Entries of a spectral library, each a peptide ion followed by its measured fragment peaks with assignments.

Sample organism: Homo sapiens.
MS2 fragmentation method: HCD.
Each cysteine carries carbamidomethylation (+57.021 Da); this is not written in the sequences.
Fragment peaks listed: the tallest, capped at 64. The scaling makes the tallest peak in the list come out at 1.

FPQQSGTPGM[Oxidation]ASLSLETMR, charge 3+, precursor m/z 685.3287
736.37; 1.000 "y6" | 916.42; 0.390 | 936.48; 0.340 "y8" | 536.25; 0.339 "y4" |
746.35; 0.292 "b7" | 649.33; 0.290 "y5" | 849.46; 0.232 "y7" | 1187.51; 0.217 "b12-H2O" |
1047.45; 0.175 "b10" | 524.23; 0.173 | 1205.52; 0.171 "b12" | 559.75; 0.164 |
728.34; 0.161 "b7-H2O" | 1007.52; 0.149 "y9" | 654.82; 0.147 "y12²⁺" | 594.26; 0.143 |
668.40; 0.138 | 407.21; 0.131 "y3" | 679.32; 0.126 "parent-H2O³⁺" | 650.81; 0.122 |
173.13; 0.112 "internal SL-CO" | 603.27; 0.111 | 201.12; 0.091 "internal SL" | 1118.50; 0.053 "b11" |
429.09; 0.052 | 918.44; 0.051 | 458.71; 0.051 | 403.25; 0.050 |
718.36; 0.050 "y6-H2O" | 442.18; 0.047 | 306.16; 0.046 "y2" | 694.32; 0.045 |
585.25; 0.041 | 175.12; 0.039 "y1" | 667.42; 0.036 | 637.31; 0.035 |
912.41; 0.035 | 557.36; 0.034 | 431.09; 0.030 | 486.24; 0.030 |
358.68; 0.029 | 171.08; 0.027 | 291.45; 0.026 | 462.24; 0.026 |
480.06; 0.026 | 259.87; 0.025 | 120.08; 0.024 "immonium F" | 243.13; 0.023 "internal LE" |
228.14; 0.023 | 306.02; 0.023 | 215.14; 0.020 "internal LE-CO" | 136.08; 0.020 |
150.16; 0.018
Chance of being right: 99%